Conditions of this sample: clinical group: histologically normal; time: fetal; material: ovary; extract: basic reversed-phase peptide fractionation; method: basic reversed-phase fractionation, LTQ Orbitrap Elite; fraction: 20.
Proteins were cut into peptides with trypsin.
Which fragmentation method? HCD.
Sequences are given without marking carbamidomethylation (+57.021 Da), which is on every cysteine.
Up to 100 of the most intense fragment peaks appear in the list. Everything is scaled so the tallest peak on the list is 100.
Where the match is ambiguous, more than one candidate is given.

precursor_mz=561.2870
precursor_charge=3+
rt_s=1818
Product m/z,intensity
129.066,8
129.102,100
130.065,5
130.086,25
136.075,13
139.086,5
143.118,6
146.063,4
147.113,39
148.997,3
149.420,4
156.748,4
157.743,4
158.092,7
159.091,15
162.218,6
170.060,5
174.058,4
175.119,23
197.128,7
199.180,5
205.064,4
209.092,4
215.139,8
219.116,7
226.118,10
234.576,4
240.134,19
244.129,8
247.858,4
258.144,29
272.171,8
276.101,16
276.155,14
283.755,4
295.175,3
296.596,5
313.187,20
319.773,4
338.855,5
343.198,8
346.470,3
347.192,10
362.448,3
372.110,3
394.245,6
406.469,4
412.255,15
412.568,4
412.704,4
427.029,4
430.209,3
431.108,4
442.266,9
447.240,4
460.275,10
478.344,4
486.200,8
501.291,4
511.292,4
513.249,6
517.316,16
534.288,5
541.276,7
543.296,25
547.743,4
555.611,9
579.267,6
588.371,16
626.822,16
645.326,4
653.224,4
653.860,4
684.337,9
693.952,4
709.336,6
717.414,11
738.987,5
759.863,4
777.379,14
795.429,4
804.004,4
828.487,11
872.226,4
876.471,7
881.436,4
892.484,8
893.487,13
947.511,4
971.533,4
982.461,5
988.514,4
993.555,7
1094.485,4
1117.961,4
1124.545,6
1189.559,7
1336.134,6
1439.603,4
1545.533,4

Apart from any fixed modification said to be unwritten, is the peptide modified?
No reportable modification.

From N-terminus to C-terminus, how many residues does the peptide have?
13 residues in total.

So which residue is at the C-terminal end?
K (lysine).

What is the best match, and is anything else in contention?
KWDKDEYEKLAEK (99%)

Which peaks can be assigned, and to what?
129.102 -> y1-H2O, 130.086 -> y1-NH3, 136.075 -> Y immonium, 147.113 -> y1, 158.092 -> b2++, 159.091 -> W immonium, 258.144 -> y2-H2O, 276.155 -> y2, 347.192 -> y3, 430.209 -> b3, 442.266 -> y4-H2O, 460.275 -> y4, 534.288 -> internal-YEKL, 541.276 -> b4-NH3, 547.743 -> b8++, 555.611 -> p-NH3+++, 588.371 -> y5, 626.822 -> y10++, 684.337 -> y11++, 717.414 -> y6, 759.863 -> b12-NH3++, 777.379 -> y12++, 1094.485 -> b8, 1124.545 -> y9

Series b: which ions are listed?
b2, b3 and b8.